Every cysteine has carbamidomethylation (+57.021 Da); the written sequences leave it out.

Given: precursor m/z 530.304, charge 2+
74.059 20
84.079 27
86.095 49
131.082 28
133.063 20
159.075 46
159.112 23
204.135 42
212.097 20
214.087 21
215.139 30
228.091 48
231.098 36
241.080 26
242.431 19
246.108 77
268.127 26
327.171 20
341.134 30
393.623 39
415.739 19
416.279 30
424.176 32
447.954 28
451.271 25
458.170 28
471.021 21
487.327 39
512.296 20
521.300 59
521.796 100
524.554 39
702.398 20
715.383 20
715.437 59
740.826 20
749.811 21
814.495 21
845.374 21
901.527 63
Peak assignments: y2 +GK at 204.135; y4 +LV at 416.279; y5 +A at 487.327; y7 +DI at 715.437; y8 +V at 814.495; y9 +S at 901.527; y9^2 at 451.271; b2 +TG at 159.075; b3 +S at 246.108; b4-H2O at 327.171; a1 at 74.059; a2 at 131.082; parent-H2O^2 at 521.300; parent-NH3^2 at 521.796; immonium L/I at 86.095
Peptide matches: {"TGSVDIALVGK": "99%"}
Modified residues: none
Chemical formula: C46H82N12O16
Calculated mass: 1058.5972 Da
Explained intensity: 51%
Cleavages seen: 6 of 10
Protein: CTP synthase (pyrG, I3R7V9)
Residues: 297-307

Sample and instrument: The sample comes from Haloferax mediterranei ATCC 33500. The sample: strain: R-4 (ATCC 33500); material: membrane fraction (detergent micelles); genotype: wild type; treatment: anaerobic with 50 mM nitrate (denitrifying); time: 6 days anaerobic incubation; medium: 20% salt water with 0.5% yeast extract; extract: Triton X-100 solubilised membrane proteins; method: reversed-phase peptide LC, positive ESI QTOF, Auto MS/MS. Enzyme: trypsin. The data were collected using CID fragmentation.